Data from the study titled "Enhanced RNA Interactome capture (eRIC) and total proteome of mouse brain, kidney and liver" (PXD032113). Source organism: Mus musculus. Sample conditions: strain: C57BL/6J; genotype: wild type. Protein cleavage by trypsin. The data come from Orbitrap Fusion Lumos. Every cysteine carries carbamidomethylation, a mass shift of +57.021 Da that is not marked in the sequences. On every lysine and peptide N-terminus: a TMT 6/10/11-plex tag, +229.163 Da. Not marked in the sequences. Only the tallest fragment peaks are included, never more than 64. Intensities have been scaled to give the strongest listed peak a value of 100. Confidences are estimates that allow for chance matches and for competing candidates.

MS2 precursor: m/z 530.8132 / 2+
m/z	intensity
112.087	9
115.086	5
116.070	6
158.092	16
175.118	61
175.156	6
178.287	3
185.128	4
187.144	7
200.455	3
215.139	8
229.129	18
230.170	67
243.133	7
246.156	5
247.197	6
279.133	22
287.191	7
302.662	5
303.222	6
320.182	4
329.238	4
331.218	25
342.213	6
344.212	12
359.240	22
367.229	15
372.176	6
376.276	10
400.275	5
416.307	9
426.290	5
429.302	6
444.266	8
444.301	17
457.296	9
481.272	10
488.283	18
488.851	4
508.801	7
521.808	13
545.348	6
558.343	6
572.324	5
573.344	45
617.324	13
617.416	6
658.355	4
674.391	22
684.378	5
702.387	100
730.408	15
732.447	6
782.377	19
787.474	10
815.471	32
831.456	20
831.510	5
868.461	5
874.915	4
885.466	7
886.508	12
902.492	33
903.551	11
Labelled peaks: 175.118 (y1 +R), 246.156 (y2 +A), 359.240 (y3 +L), 488.283 (y4 +E), 617.324 (y5 +E), 730.408 (y6 +I), 331.218 (b1 +T), 444.301 (b2 +I), 573.344 (b3 +E), 702.387 (b4 +E), 815.471 (b5 +L), 886.508 (b6 +A), 158.092 (y1-17), 229.129 (y2-17), 342.213 (y3-17), 426.290 (b2-18), 684.378 (b4-18), 303.222 (a1), 416.307 (a2), 545.348 (a3), 674.391 (a4), 787.474 (a5), 521.808 (precursor-18^2), 185.128 (LA internal), 215.139 (IE-28 internal), 243.133 (IE internal), 372.176 (IEE internal), 112.087 (Imm-R-17), 230.170 (tag ion)
Best candidate: TIEELAR [0.95]
Monoisotopic mass: 1059.6127 Da
Precursor error: -0.8 ppm
Explained intensity: 66%
Backbone bonds with an ion: 6 of 6
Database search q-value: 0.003
Neutral mass: 1059.612 Da
Order not fixed by the main ion series: none